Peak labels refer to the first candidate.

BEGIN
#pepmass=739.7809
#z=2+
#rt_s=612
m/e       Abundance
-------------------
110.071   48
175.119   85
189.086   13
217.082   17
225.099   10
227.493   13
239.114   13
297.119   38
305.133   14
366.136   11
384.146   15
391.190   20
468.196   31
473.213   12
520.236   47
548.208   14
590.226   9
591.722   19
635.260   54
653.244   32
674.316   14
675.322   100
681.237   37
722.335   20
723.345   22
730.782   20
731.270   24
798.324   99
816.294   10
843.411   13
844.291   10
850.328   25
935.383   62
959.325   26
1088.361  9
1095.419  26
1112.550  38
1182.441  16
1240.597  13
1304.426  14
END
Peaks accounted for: 175.119 [y1], 391.190 [y3], 520.236 [y4], 635.260 [y5], 798.324 [y6], 935.383 [y7], 468.196 [y7²⁺], 1095.419 [y8], 548.208 [y8²⁺], 1182.441 [y9], 591.722 [y9²⁺], 297.119 [b3], 384.146 [b4], 681.237 [b6], 844.291 [b7], 959.325 [b8], 1088.361 [b9], 1304.426 [b11], 366.136 [b4-H2O], 653.244 [a6], 730.782 [p-H2O²⁺], 731.270 [p-NH3²⁺], 189.086 [internal TD-CO], 217.082 [internal TD], 110.071 [imm(H)]
Proposed peptides:
  [Gln->pyro-Glu]-QGQSC[Carbamidomethyl]HYDETDR [near certain, 99%]
PTMs: cyclisation to pyroglutamate on the N-terminus and carbamidomethylation on C5
Theoretical neutral mass: 1477.5528 Da
Mass error: -3.8 ppm
Share of listed intensity explained: 71%
Bond coverage: 8 of 11
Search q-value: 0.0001
Source protein: Repetin (RPTN, A0A3Q1M4I0)
Species: Bos taurus
Residues the ladder does not order: Q1-Q3, T10-D11

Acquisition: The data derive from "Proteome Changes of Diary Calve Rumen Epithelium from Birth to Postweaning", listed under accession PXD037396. organism=Bos taurus. The sample: strain: Holstein; material: rumen epithelium. Protease: trypsin. Acquired on Q Exactive HF with HCD.